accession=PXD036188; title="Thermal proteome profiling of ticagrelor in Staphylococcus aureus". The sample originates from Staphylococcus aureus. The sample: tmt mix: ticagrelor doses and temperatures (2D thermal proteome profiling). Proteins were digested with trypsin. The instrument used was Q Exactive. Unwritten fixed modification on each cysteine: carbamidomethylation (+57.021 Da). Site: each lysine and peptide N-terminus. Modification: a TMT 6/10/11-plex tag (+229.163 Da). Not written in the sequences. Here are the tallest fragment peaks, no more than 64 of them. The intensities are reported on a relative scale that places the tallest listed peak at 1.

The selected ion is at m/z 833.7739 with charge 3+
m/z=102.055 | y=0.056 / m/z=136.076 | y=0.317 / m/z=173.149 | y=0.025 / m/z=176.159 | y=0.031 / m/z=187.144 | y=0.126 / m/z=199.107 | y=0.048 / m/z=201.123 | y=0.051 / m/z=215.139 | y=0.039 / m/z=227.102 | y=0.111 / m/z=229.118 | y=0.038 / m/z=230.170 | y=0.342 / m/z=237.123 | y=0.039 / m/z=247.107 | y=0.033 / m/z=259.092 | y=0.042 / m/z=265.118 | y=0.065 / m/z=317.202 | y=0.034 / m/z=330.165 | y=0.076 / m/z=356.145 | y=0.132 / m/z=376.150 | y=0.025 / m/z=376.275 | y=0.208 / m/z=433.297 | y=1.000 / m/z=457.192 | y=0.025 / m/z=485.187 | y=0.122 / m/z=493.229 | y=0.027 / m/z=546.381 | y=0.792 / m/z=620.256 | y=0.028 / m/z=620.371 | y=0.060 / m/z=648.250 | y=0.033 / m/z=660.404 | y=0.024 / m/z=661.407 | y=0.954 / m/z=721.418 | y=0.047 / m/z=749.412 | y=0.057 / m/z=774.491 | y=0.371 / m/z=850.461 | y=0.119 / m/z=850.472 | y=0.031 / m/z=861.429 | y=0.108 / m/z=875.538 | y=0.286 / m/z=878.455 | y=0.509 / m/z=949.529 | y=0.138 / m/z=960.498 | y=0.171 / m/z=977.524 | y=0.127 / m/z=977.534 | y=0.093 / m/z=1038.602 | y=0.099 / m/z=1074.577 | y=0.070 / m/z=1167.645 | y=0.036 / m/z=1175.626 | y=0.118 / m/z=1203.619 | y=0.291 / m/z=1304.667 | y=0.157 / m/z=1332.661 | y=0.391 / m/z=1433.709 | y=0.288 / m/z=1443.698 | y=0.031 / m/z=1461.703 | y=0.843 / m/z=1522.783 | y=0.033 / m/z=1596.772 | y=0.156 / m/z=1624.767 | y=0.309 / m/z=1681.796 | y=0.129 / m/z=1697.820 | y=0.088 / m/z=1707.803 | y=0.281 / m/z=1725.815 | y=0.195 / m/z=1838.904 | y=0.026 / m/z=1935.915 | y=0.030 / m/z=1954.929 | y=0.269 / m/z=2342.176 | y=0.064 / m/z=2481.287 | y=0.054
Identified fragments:
mz,ion
376.275,y(1)+
433.297,y(2)+
546.381,y(3)+
661.407,y(4)+
774.491,y(5)+
875.538,y(6)+
1038.602,y(7)+
1167.645,y(8)+
1522.783,y(11)+
317.202,b(1)+
620.371,b(3)+
749.412,b(4)+
878.455,b(5)+
977.524,b(6)+
1074.577,b(7)+
1203.619,b(8)+
1332.661,b(9)+
1461.703,b(10)+
1624.767,b(11)+
1725.815,b(12)+
1838.904,b(13)+
861.429,b(5)-NH3+
960.498,b(6)-NH3+
1443.698,b(10)-H2O+
1707.803,b(12)-H2O+
1935.915,b(14)-H2O+
721.418,a(4)+
850.461,a(5)+
949.529,a(6)+
1175.626,a(8)+
1304.667,a(9)+
1433.709,a(10)+
1596.772,a(11)+
1697.820,a(12)+
187.144,int TI-CO
199.107,int PE-CO
201.123,int EV-CO
215.139,int TI
227.102,int PE
229.118,int EV
237.123,int YT-CO
247.107,int YT-H2O
259.092,int EE
265.118,int YT
330.165,int TID
356.145,int PEE
485.187,int PEEE
493.229,int YTID
648.250,int PEEEY
102.055,E immonium
136.076,Y immonium
230.170,intact tag
Call: SFREEVPEEEYTIDIGK (very high, 99%)
Chemical formula: C106[13C]8H177N23[15N]2O37; Calculated mass: 2498.2946 Da; Precursor error: +2.1 ppm; Matched intensity: 93%; Bonds covered: 15 of 16; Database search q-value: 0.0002; Neutral mass: 2498.300 Da